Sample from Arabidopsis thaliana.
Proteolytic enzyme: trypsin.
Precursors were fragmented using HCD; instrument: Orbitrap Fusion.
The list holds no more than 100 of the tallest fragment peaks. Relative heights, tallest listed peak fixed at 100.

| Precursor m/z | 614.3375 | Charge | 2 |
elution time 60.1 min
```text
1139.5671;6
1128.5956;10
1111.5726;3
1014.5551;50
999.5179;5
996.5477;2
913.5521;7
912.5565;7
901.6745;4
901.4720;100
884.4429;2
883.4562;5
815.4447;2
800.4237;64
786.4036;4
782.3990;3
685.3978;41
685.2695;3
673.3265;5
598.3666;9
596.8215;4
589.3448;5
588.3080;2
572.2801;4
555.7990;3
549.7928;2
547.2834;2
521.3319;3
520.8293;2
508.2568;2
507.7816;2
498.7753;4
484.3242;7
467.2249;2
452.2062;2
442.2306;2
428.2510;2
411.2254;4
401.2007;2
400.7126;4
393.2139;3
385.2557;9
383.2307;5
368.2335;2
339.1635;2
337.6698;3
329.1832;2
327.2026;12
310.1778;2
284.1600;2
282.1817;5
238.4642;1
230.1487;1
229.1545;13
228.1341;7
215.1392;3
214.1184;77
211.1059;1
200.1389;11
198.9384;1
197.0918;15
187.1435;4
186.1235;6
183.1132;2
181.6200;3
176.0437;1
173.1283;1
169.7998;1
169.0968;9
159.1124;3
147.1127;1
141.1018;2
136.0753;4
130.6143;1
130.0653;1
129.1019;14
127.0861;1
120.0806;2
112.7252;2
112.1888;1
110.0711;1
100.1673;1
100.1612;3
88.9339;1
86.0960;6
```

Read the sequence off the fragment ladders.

In neutral form, the 2+ precursor at m/z 614.3375 has a mass of 1226.660 Da.

y series, C-terminal residue first, counted from water plus a proton (19.018):
y2 229.1545: +210.1367 = tentatively L/I + P, order unknown
y3 385.2557: +156.1012 = R
y4 484.3242: +99.0685 = V
y5 598.3666: +114.0424 = N
y6 685.3978: +87.0312 = S
y7 800.4237: +115.0259 = D
y8 901.4720: +101.0483 = T
y9 1014.5551: +113.0831 = L/I
y10 1128.5956: +114.0405 = N
Last y ion to whole peptide (MH+): 99.07 = V

In the b series, reading runs from the N-terminus and begins at a proton (1.007):
b2 214.1184: +213.1111 = tentatively G + R, or N + V, order unknown
b3 327.2026: +113.0842 = L/I
b4 428.2510: +101.0484 = T
b 999.5179: +571.2669 = unidentified residues
Step from the final b ion to the whole peptide (MH+ - H2O): 210.14 = tentatively L/I + P, order unknown

That gives VNLTDSNVR(210.1367 Da); these steps do not settle the rest. L is written for L/I.

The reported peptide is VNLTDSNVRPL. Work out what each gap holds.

210.1367 = PL (calculated 210.137)
Its calculated mass is 1226.662 Da, and the precursor gives 1226.660.

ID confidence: almost certain
Peak annotations:
86.0960	imm. L/I
186.1235	a2+
187.1435	int(LT-CO)
197.0918	b2-NH3+
200.1389	int(NL-CO)
214.1184	b2+
215.1392	int(LT)
228.1341	int(NL)
229.1545	y2+
310.1778	b3-NH3+
327.2026	b3+
329.1832	int(NLT)
385.2557	y3+
400.7126	y7++
411.2254	b4-NH3+
428.2510	b4+
442.2306	y8-H2O++
484.3242	y4+
498.7753	y9-H2O++
507.7816	y9++
555.7990	y10-H2O++
598.3666	y5+
685.3978	y6+
800.4237	y7+
883.4562	y8-H2O+
884.4429	y8-NH3+
901.4720	y8+
996.5477	y9-H2O+
999.5179	b9+
1014.5551	y9+
1111.5726	y10-NH3+
1128.5956	y10+